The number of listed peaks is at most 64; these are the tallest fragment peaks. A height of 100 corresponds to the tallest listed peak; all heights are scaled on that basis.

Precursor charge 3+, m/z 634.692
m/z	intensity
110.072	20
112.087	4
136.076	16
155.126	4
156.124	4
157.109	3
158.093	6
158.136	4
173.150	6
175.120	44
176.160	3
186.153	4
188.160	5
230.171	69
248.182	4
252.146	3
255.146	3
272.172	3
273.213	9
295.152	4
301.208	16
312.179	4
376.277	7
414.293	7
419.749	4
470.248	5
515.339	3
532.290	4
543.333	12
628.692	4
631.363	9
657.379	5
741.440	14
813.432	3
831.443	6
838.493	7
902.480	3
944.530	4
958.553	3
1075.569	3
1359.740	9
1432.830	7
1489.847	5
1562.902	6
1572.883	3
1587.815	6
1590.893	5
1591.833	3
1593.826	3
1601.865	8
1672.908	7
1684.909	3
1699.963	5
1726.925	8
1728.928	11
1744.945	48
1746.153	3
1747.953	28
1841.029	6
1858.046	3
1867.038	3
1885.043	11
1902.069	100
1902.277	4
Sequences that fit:
#1 (tmt)-ALENSSLMK(tmt)GTHR (99%)
PTMs: a TMT 6/10/11-plex tag on the N-terminus and a TMT 6/10/11-plex tag on K9
Chemical formula: C75[13C]8H142N22[15N]2O24S
Theoretical neutral mass: 1901.0559 Da
Explained intensity: 59%
Bonds covered: 11 of 12
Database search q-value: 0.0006
Source protein: Proline dehydrogenase 1, mitochondrial (PRODH, O43272)
Residues: 565-577
Neutral mass: 1901.054 Da
Order taken from the database: none
Labelled peaks: 110.07 H immonium, 112.09 R-NH3 immonium, 157.11 y(1)-H2O, 158.09 y(1)-NH3, 175.12 y(1), 230.17 cleaved tag, 273.21 a(1), 295.15 y(2)-NH3, 301.21 b(1), 312.18 y(2), 414.29 b(2), 470.25 y(4), 515.34 a(3), 543.33 b(3), 628.69 p-H2O^3+, 657.38 b(4), 813.43 b(6)-H2O, 831.44 b(6), 944.53 b(7), 958.55 y(6), 1075.57 b(8), 1359.74 y(10), 1432.83 b(9), 1489.85 b(10), 1562.90 a(11), 1572.88 b(11)-H2O, 1590.89 b(11), 1601.87 y(12), 1902.07 p

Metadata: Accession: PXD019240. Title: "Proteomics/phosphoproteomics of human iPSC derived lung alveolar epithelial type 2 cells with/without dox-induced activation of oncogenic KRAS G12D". The biological material was derived from Homo sapiens. Sample conditions: strain: iPSC line with NKX2-1 GFP and SFTPC tdTomato reporters; material: iPSC-derived alveolar epithelial type 2 cells; genotype: doxycycline-inducible KRAS G12D in AAVS1; extract: whole proteome; tmt mix: doxycycline vs vehicle. Protein digestion was performed with trypsin. The spectra were recorded on Q Exactive HF-X. Multiply charged fragments may be listed at their singly charged m/z, since the data were charge-deconvoluted.